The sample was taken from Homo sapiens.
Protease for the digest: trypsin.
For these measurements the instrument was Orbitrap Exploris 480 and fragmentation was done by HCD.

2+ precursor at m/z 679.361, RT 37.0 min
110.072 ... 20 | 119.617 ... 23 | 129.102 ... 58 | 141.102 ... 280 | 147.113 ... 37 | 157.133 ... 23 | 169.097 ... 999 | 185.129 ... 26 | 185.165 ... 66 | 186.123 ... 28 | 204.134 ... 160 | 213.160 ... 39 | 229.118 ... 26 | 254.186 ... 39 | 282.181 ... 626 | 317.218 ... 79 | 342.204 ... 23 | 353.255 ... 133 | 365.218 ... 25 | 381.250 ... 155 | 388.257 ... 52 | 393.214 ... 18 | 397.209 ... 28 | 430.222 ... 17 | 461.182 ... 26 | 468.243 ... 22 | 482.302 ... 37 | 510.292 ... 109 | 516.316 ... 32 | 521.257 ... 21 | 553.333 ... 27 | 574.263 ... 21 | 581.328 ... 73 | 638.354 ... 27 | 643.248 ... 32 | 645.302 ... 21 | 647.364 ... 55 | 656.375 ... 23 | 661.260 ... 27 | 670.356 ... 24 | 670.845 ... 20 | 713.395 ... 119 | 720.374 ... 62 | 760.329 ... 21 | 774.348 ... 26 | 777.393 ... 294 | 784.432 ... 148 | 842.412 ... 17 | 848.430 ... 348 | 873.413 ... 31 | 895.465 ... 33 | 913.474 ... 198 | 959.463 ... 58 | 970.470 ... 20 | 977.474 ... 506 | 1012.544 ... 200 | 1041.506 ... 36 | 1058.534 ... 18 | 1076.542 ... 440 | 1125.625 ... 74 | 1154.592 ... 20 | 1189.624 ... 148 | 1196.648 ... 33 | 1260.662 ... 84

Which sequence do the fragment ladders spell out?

From precursor m/z 679.361 and charge 2+, the neutral mass comes to 1356.707 Da.

Beginning at water plus a proton (19.018), read the y ions from the C-terminus:
y1 147.113: +128.095 = K
y2 204.134: +57.021 = G
y3 317.218: +113.084 = L/I
y4 388.257: +71.039 = A
y5 516.316: +128.059 = Q
y7 720.374: +204.058 = possibly G + M(+15.99) (order not shown)
y8 777.393: +57.019 = G
y9 848.430: +71.037 = A
y10 977.474: +129.044 = E
y11 1076.542: +99.068 = V
y12 1189.624: +113.082 = L/I
y13 1260.662: +71.038 = A
Remainder from the last y ion to MH+: 97.05 = P

b-ion ladder, read starting at the N-terminus, from a single proton (1.007):
b2 169.097: +168.090 = possibly A + P (order not shown)
b3 282.181: +113.084 = L/I
b4 381.250: +99.069 = V
b5 510.292: +129.042 = E
b6 581.328: +71.036 = A
b7 638.354: +57.026 = G
b9 842.412: +204.058 = possibly G + M(+15.99) (order not shown)
b10 970.470: +128.058 = Q
b11 1041.506: +71.036 = A
b12 1154.592: +113.086 = L/I
Delta mass, final b ion to full peptide (MH+ minus water): 185.11 = possibly G + K (order not shown)

These steps get as far as PALVEAG(204.058 Da)QALGK, leaving the gaps open. Mass does not tell L from I, so L stands for either.

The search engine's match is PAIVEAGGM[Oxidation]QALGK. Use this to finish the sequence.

- GM[Oxidation]: calculated 204.057, observed 204.058
Peptide mass: 1356.707 Da (calculated).

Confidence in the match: very strong
Fragment ions: 129.102 y1-18 | 141.102 a2 | 147.113 y1 | 157.133 internal AI-28 | 169.097 b2 | 185.129 internal AI | 185.165 internal IV-28 | 186.123 y2-18 | 204.134 y2 | 213.160 internal IV | 229.118 internal VE | 254.186 a3 | 282.181 b3 | 317.218 y3 | 342.204 internal IVE | 353.255 a4 | 381.250 b4 | 388.257 y4 | 510.292 b5 | 516.316 y5 | 553.333 a6 | 581.328 b6 | 638.354 b7 | 647.364 parent-64^2 | 656.375 y7-64 | 670.356 parent-18^2 | 670.845 parent-17^2 | 713.395 y8-64 | 720.374 y7 | 777.393 y8 | 784.432 y9-64 | 842.412 b9 | 848.430 y9 | 913.474 y10-64 | 959.463 y10-18 | 970.470 b10 | 977.474 y10 | 1012.544 y11-64 | 1041.506 b11 | 1058.534 y11-18 | 1076.542 y11 | 1125.625 y12-64 | 1154.592 b12 | 1189.624 y12 | 1260.662 y13